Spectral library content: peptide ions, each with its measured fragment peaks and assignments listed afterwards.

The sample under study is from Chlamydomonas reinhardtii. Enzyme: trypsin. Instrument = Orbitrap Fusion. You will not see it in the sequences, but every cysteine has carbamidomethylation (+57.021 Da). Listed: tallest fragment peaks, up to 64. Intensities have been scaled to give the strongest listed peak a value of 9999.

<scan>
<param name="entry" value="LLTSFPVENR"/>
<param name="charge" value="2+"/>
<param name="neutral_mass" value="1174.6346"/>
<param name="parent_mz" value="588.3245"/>
<mass_to_charge>86.097 97.459 120.080 125.918 199.180 227.175 289.160 307.665 614.321 761.387 848.434 949.470</mass_to_charge>
<int>9999 923 1249 618 6069 3442 1810 699 9398 2514 4035 6708</int>
<annotation>"immonium L/I" "" "immonium F" "" "a2+" "b2+" "y2+" "y5++" "y5+" "y6+" "y7+" "y8+"</annotation>
</scan>
Confidence: firm, 99%

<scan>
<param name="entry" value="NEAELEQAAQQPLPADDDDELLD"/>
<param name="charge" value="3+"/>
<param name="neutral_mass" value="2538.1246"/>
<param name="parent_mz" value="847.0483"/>
<mass_to_charge>183.149 185.055 199.181 200.103 211.144 216.097 226.082 227.175 231.060 239.113 240.097 244.092 245.076 247.128 257.124 284.123 311.134 315.130 328.161 382.171 399.149 399.199 443.201 444.171 478.721 496.165 514.178 527.259 557.256 583.200 590.157 609.283 611.196 629.204 656.296 669.277 686.299 722.228 724.319 726.437 730.254 740.236 758.243 797.336 814.356 825.333 839.339 843.337 853.315 868.371 871.330 885.390 939.397 950.374 956.429 968.389 969.407 984.411 1081.473 1084.488 1096.442 1117.451 1195.523 1212.553</mass_to_charge>
<int>2966 666 706 1795 718 1794 696 1483 1142 1429 1324 6962 1378 7514 1942 3032 1645 3830 1208 1394 4858 1572 2925 4836 1231 616 5497 1217 2313 1501 620 644 3347 9999 1383 629 3176 626 686 1204 1656 3476 9306 1525 3408 1163 1931 2553 2052 2167 4550 5336 2688 622 4514 4226 663 1816 2036 3078 1197 2040 1549 4589</int>
<annotation>"" "" "" "" "" "a2+" "b2-H2O+" "" "" "" "" "b2+" "" "y2+" "" "int. PAD" "" "b3+" "int. AQQ" "" "int. PADD" "int. QAAQ" "" "b4+" "" "" "int. PADDD" "" "b5+" "" "" "int. PLPADD" "" "int. PADDDD" "" "b6-NH3+" "b6+" "" "" "" "" "" "" "b7-NH3+" "b7+" "" "" "" "" "b8-NH3+" "" "b8+" "b9-NH3+" "" "b9+" "" "" "" "" "b10+" "" "y10+" "b11-NH3+" "b11+"</annotation>
</scan>
Confidence: firm, 99%

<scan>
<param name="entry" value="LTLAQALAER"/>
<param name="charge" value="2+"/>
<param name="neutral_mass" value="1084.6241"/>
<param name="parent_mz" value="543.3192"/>
<mass_to_charge>83.061 85.076 86.097 97.065 98.072 99.044 99.055 101.071 109.065 113.060 115.075 119.081 123.041 123.080 137.059 140.082 141.091 157.134 158.092 169.085 175.119 187.144 197.129 215.139 310.213 488.280 559.318 687.375 758.417 759.408 871.491</mass_to_charge>
<int>893 1401 9999 3122 1012 1378 763 4582 1586 868 2663 777 1144 3220 895 1291 800 866 878 2981 800 4087 1105 3740 2910 1462 4746 5585 7001 1064 4589</int>
<annotation>"" "" "immonium L/I" "" "" "" "" "immonium Q" "" "" "" "" "" "" "" "" "" "" "y1-NH3+" "" "y1+" "a2+" "b2-H2O+" "b2+" "b3-H2O+" "y4+" "y5+" "y6+" "y7+" "" "y8+"</annotation>
</scan>
Confidence: firm, 99%

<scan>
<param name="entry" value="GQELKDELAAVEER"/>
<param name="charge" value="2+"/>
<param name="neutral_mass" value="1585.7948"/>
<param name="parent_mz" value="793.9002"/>
<mass_to_charge>129.102 143.081 169.059 175.118 186.087 226.117 242.185 283.140 298.103 304.160 315.129 380.191 396.223 448.215 538.302 603.311 636.841 674.347 746.374 776.385 787.431 916.470 934.456 935.460 936.446 1031.500 1047.538 1048.537 1159.591 1161.624 1272.666</mass_to_charge>
<int>4843 767 834 3535 5102 3628 873 1221 1106 2837 7348 775 825 1396 796 1279 832 3659 1067 918 3015 3281 5351 6703 945 9999 5356 7787 6630 2712 1176</int>
<annotation>"" "int. AA" "b2-NH3+" "y1+" "b2+" "" "int. LK" "" "b3-NH3+" "y2+" "b3+" "" "" "" "b5-H2O+" "y5+" "y11++" "y6+" "" "" "y7+" "y8+" "" "" "" "y9+" "" "" "y10+" "" "y11+"</annotation>
</scan>
Confidence: good, 90%